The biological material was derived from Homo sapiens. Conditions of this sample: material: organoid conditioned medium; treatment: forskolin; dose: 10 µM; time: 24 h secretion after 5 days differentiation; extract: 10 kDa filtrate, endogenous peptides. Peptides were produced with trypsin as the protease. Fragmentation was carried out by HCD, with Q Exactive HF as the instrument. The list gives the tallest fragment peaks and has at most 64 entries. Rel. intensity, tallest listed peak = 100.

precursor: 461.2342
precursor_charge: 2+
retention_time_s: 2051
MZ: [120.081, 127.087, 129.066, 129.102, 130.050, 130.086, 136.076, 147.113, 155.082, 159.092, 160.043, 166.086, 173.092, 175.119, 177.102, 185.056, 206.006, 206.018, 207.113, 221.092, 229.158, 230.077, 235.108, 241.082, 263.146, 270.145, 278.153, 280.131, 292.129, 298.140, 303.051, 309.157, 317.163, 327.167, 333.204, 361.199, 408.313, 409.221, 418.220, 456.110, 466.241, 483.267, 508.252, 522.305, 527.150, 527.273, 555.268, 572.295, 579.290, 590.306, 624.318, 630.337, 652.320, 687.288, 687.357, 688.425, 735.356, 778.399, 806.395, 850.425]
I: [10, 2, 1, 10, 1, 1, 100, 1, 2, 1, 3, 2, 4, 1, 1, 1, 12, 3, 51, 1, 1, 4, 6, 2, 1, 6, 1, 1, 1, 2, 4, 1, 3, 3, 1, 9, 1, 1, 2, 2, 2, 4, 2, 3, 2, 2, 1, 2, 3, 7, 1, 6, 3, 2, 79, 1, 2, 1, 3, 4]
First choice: AYGFRGPGP [high]
Chemical formula: C43H60N12O11
Calculated mass: 920.4505 Da
Mass error: +3.7 ppm
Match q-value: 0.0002
Source protein: Chromogranin-A (CHGA, P10645)
Residues whose order the peaks leave open: none
Identified fragments: 136.08 -> imm. Y, 687.36 -> y7, 207.11 -> a2, 120.08 -> imm. F, 361.20 -> int. GFR, 235.11 -> b2, 270.15 -> y3, 630.34 -> y6, 850.43 -> y8, 173.09 -> y2, 483.27 -> y5, 327.17 -> y4, 806.40 -> b8, 652.32 -> b6, 418.22 -> int. GFRG, 155.08 -> y2-H2O, 466.24 -> y5-NH3, 778.40 -> a8, 309.16 -> y4-H2O, 221.09 -> int. YG, 292.13 -> b3